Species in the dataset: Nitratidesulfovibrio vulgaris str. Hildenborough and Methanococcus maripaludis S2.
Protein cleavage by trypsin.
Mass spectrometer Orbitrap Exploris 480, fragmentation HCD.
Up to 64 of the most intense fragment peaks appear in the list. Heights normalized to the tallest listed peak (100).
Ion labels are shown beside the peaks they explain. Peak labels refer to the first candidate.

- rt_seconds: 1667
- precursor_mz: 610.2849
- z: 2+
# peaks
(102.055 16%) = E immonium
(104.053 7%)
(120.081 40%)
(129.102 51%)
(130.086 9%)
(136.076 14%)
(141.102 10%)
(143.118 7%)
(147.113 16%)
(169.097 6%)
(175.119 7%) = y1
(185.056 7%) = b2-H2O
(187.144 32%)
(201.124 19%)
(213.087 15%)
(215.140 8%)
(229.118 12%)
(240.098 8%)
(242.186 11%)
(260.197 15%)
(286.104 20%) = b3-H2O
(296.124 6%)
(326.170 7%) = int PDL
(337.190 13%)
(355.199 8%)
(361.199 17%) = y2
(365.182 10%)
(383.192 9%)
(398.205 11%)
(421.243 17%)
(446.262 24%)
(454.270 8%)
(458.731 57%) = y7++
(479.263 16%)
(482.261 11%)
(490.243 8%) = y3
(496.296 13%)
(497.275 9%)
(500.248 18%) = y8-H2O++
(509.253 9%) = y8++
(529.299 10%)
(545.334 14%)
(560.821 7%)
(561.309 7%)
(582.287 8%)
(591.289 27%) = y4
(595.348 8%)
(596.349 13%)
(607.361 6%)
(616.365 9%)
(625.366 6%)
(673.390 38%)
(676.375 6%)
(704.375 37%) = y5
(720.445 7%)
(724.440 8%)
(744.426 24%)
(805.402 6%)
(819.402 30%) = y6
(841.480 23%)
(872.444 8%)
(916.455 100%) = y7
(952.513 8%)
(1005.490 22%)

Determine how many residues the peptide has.
Length: 10 residues.

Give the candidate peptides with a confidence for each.
DSTPDLTEWR 99%

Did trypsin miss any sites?
No site was missed.

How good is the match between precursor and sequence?
Computed m/z 610.2831, giving +2.9 ppm error.

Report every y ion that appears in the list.
y1, y2, y3, y4, y5, y6, y7 and y8.

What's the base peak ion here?
m/z 916.455 is due to y7, that is, the last 7 residues (PDLTEWR), charge 1+.